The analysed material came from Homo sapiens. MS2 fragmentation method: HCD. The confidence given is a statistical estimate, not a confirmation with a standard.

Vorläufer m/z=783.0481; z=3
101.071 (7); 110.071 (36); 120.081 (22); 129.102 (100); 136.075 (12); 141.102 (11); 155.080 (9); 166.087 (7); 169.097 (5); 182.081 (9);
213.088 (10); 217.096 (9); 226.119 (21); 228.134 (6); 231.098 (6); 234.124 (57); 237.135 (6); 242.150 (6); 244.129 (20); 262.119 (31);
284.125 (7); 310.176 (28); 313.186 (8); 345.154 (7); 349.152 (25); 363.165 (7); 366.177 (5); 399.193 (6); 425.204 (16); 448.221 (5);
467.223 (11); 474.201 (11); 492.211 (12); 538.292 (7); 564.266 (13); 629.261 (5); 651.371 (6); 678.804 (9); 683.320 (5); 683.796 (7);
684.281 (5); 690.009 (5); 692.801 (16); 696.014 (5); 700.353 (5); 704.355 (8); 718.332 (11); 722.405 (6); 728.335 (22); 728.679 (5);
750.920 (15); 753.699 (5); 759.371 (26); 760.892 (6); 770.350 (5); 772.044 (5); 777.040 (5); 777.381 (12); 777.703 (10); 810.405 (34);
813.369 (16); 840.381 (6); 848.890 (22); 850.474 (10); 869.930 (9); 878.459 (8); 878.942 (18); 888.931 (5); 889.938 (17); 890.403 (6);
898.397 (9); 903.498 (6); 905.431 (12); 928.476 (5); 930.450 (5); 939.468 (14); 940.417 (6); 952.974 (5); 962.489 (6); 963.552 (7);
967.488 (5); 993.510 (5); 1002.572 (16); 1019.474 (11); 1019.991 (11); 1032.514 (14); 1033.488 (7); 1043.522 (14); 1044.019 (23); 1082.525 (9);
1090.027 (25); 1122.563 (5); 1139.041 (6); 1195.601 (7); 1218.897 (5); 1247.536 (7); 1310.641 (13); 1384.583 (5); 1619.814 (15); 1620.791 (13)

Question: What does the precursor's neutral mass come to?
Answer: From (m/z − 1.00728) × 3 we get 2346.122 Da.

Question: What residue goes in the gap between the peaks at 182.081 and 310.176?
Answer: The spacing comes out at 128.095. That corresponds to lysine (K), residue mass 128.095.

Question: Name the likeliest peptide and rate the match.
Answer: NFTEVHPDYGSHIQALLDKY
Posterior probability: 0.99
Alternative assignments: none close

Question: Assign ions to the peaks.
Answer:
182.08: y1
310.18: y2
425.20: y3
538.29: y4
651.37: y5
722.41: y6
850.47: y7
963.55: y8
704.36: y12²⁺
1619.81: y14
810.41: y14²⁺
878.94: y15²⁺
928.48: y16²⁺
1043.52: y18²⁺
696.01: y18³⁺
262.12: b2
363.17: b3
492.21: b4
728.34: b6
940.42: b8
1247.54: b11
1384.58: b12
692.80: b12²⁺
813.37: b14²⁺
848.89: b15²⁺
905.43: b16²⁺
1019.47: b18²⁺
869.93: y15-H2O²⁺
345.15: b3-H2O
474.20: b4-H2O
683.80: b12-H2O²⁺
684.28: b12-NH3²⁺
840.38: b15-NH3²⁺
952.97: b17-H2O²⁺
234.12: a2
777.04: parent-H2O³⁺
777.38: parent-NH3³⁺
213.09: PD internal
231.10: TE internal
237.14: VH internal
242.15: IQ internal
244.13: DK internal
313.19: IQA internal
366.18: EVH internal
467.22: TEVH internal
101.07: Imm-Q
110.07: Imm-H
120.08: Imm-F
136.08: Imm-Y
1044.02: y18²⁺+i